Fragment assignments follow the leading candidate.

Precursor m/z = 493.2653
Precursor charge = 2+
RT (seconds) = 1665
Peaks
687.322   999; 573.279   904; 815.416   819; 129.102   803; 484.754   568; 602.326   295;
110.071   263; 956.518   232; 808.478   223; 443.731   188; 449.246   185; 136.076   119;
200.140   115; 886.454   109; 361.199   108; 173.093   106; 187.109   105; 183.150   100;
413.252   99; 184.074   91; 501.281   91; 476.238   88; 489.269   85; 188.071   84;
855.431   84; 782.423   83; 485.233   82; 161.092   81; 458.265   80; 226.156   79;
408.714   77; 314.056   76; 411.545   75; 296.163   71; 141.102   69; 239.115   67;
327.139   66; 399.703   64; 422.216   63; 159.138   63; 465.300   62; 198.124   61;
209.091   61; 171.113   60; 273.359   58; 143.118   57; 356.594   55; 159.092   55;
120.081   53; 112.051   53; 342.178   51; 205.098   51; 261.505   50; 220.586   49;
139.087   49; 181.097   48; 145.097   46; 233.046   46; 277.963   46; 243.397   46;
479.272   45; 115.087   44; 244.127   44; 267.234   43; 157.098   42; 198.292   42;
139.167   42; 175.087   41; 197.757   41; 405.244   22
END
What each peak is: 143.118 -> a2; 159.092 -> imm. W; 171.113 -> b2; 198.124 -> b4-H2O 2+; 200.140 -> int AK; 205.098 -> y1; 361.199 -> y2; 399.703 -> y6-NH3 2+; 413.252 -> b4; 443.731 -> y7 2+; 484.754 -> parent-NH3 2+; 573.279 -> y4; 687.322 -> y5; 815.416 -> y6; 886.454 -> y7
Candidate: VAKNPDRW [0.99]
Modified residues: none | Formula: C44H68N14O12 | Monoisotopic mass: 984.5141 Da | Share of listed intensity explained: 45% | Bond coverage: 6 of 7 | Residues whose order the peaks leave open: P5-D6

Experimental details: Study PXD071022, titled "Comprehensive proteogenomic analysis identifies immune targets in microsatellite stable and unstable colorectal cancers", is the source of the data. The sample material stems from Homo sapiens. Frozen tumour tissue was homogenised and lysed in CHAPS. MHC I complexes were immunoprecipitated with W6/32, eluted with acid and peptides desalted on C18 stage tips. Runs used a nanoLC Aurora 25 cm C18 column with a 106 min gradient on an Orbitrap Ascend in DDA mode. Experimental condition: material: primary tumor tissue (colon); clinical group: colorectal adenocarcinoma; extract: HLA class I peptides (W6/32 immunoprecipitation). No digest: the peptides were measured without adding a protease. Acquired on Orbitrap Ascend.